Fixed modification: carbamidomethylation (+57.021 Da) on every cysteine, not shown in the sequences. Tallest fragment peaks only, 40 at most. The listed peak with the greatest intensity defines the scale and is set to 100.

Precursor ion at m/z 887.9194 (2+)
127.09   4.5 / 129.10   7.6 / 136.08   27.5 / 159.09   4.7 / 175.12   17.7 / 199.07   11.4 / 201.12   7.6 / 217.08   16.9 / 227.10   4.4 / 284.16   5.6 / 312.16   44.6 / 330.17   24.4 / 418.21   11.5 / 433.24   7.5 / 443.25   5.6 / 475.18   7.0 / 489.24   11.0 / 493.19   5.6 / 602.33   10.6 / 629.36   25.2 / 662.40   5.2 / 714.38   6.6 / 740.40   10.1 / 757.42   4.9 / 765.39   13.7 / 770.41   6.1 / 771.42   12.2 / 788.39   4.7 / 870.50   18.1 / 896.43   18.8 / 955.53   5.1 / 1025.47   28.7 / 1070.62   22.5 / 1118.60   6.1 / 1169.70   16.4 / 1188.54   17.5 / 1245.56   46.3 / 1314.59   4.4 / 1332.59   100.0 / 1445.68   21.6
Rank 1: DTLLSGYEMYLAGADR, probability 99%
Formula: C77H119N19O27S | Calculated monoisotopic mass: 1773.8244 Da | Precursor error: -0.1 ppm | Intensity explained: 70% | Bond coverage: 12 of 15
Identified fragments: y12 = 1332.59, y11 = 1245.56, b3-H2O = 312.16, y9 = 1025.47, imm(Y) = 136.08, b3 = 330.17, y13 = 1445.68, y8 = 896.43, y1 = 175.12, y10 = 1188.54, b2 = 217.08, y7 = 765.39, y4 = 418.21, b2-H2O = 199.07, y5 = 489.24, y6 = 602.33, int LS = 201.12, b4 = 443.25, y12-H2O = 1314.59

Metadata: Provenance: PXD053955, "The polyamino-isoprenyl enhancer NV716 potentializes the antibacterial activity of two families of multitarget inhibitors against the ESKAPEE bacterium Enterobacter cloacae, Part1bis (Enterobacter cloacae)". Sample: Enterobacter cloacae. Conditions of this sample: strain: ATCC 23355; material: cell lysate; extract: streptavidin enrichment of click-labelled proteins. The digestion used trypsin. Note that the instrument was Q Exactive Plus. Charge deconvolution was applied to those fragments whose charge was readable.